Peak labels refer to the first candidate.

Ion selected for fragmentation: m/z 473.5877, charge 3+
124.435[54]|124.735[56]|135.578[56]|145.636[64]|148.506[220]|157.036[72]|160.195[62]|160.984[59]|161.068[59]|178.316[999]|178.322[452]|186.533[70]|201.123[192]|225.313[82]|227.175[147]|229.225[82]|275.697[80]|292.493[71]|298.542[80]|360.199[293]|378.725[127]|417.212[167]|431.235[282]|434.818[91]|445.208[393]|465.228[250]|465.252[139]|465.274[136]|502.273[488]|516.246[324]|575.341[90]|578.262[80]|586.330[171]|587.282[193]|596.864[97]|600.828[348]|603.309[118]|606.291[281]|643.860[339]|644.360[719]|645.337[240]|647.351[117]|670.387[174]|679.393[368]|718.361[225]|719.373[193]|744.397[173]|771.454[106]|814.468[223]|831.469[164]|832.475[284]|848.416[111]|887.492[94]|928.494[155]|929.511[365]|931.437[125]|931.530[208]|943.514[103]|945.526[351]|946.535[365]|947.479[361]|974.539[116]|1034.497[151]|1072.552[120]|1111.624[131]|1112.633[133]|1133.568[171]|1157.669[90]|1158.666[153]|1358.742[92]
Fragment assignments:
mz,ion
814.468,z6
943.514,z7
1072.552,z8
600.828,z9++
606.291,c5
719.373,c6
848.416,c7
1034.497,c8
1133.568,c9
645.337,c10++
Candidate: AMKEELEWVRK
Confidence in the match: very likely, 90%
Modifications: none; Elemental formula: C63H103N17O18S; Precursor mass error: +1.8 ppm; Explained intensity: 14%; Backbone bonds with an ion: 9 of 10; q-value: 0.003; Order taken from the database: A1-M2

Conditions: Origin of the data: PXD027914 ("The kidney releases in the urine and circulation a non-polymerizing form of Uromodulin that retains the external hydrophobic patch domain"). Conditions of this sample: organism: Homo sapiens; method: Orbitrap Fusion Lumos, trypsin digest, EThcD. The protease used was trypsin. Fragmentation was carried out by EThcD.